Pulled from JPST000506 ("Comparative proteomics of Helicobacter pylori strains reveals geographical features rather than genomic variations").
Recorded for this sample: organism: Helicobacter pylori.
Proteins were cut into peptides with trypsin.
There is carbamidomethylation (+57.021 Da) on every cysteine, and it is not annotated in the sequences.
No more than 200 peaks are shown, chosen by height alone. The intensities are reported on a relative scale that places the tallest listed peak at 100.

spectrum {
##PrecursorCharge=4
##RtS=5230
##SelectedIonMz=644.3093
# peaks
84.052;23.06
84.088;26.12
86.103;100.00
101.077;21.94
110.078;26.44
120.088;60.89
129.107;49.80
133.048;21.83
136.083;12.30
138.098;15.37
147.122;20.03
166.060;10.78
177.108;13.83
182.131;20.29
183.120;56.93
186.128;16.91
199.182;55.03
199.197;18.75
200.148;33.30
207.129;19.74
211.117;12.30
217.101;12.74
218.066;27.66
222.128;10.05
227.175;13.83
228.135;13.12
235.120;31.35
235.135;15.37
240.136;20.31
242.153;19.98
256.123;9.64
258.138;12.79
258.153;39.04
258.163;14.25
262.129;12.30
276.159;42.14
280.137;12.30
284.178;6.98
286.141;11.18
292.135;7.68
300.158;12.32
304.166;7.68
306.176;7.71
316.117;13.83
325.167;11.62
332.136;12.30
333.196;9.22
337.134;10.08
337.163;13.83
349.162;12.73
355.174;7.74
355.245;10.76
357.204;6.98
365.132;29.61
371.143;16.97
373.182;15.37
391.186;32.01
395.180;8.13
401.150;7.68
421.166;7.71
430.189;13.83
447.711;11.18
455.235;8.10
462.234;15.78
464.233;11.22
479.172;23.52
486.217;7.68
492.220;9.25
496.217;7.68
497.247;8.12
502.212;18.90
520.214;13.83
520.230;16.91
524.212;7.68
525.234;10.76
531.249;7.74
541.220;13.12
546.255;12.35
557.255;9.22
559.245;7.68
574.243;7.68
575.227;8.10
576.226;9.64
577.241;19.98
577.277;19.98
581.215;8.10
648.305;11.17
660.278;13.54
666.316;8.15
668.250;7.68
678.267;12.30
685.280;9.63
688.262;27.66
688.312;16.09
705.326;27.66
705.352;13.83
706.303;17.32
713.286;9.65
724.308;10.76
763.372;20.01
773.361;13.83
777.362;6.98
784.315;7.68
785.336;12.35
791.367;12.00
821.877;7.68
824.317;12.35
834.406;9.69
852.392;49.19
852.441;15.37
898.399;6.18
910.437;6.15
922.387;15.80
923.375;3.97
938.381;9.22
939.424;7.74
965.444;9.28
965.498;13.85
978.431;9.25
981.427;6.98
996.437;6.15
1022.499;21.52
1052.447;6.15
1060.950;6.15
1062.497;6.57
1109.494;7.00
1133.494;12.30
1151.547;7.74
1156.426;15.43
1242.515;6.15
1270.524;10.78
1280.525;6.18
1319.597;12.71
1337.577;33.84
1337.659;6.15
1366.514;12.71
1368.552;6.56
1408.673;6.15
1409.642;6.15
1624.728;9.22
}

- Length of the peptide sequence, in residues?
  Peptide length = 23 residues.

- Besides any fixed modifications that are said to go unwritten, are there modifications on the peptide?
  The answer is no.

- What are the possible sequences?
  IIQVCGFNPHAGEEGLFGKEDEK [confident]

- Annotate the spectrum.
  [(199.182, "a2"), (227.175, "b2"), (258.138, "y2-H2O"), (276.159, "y2"), (300.158, "internal EGL"), (316.117, "internal GEE"), (333.196, "internal FGK"), (349.162, "internal NPH"), (355.245, "b3"), (365.132, "internal CGF"), (373.182, "y3-H2O"), (391.186, "y3"), (430.189, "internal GKED"), (462.234, "internal FGKE"), (479.172, "internal CGFN"), (492.220, "internal PHAGE"), (502.212, "y4-H2O"), (520.230, "y4"), (648.305, "y5"), (688.312, "y6-NH3"), (705.352, "y6"), (773.361, "y14²⁺"), (821.877, "y15²⁺"), (834.406, "y7-H2O"), (852.392, "y7"), (965.498, "y8"), (1022.499, "y9"), (1052.447, "y19-NH3²⁺"), (1060.950, "y19²⁺"), (1151.547, "y10"), (1319.597, "y12-H2O"), (1337.577, "y12"), (1408.673, "y13"), (1624.728, "y15-H2O")]

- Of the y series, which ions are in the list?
  y2, y3, y4, y5, y6, y7, y8, y9, y10, y12, y13, y14, y15 and y19.

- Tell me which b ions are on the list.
  b2 and b3.